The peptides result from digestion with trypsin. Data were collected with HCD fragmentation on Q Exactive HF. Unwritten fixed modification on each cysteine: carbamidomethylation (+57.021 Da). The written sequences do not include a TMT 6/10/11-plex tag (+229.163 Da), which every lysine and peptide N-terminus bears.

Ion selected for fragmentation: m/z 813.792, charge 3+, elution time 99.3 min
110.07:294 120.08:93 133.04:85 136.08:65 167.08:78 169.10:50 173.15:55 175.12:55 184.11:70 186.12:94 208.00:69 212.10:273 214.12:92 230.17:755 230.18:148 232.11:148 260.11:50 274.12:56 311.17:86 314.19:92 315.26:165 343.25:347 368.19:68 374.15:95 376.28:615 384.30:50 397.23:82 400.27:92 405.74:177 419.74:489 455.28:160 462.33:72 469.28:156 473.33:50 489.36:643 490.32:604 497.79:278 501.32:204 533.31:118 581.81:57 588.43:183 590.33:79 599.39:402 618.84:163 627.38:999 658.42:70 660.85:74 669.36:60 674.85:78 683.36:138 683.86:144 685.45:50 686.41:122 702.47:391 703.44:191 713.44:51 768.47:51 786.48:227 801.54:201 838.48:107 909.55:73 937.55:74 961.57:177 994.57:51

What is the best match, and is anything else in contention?
IFHPNVGANGEICVNVLK
Confidence: confident
Next best: none in contention

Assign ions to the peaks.
- 627.38: b3
- 230.17: whole tag
- 489.36: y2
- 376.28: y1
- 490.32: b2
- 419.74: b5^2
- 599.39: a3
- 702.47: y4
- 343.25: b1
- 110.07: imm. H
- 497.79: b7^2
- 212.10: PN internal
- 801.54: y5
- 588.43: y3
- 961.57: y6
- 315.26: a1
- 618.84: b10^2
- 469.28: b6^2
- 232.11: CV-28 internal
- 683.86: b11^2+i
- 683.36: b11^2
- 533.31: b8^2
- 838.48: b5
- 374.15: CVN internal
- 186.12: NV-28 internal
- 120.08: imm. F
- 314.19: b3^2
- 214.12: NV internal
- 311.17: PNV internal
- 133.04: imm. C(cam)
- 590.33: b9^2
- 674.85: b11-17^2
- 937.55: b6
- 909.55: a6
- 462.33: a2
- 184.11: PN-28 internal
- 368.19: PNVG internal
- 581.81: b9-17^2
- 274.12: IC internal
- 994.57: b7
- 260.11: CV internal
- 685.45: y4-17

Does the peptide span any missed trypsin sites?
Missed sites: 0.

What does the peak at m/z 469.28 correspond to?
That's b6^2 at m/z 469.28, in other words the first 6 residues (IFHPNV), charge 2+.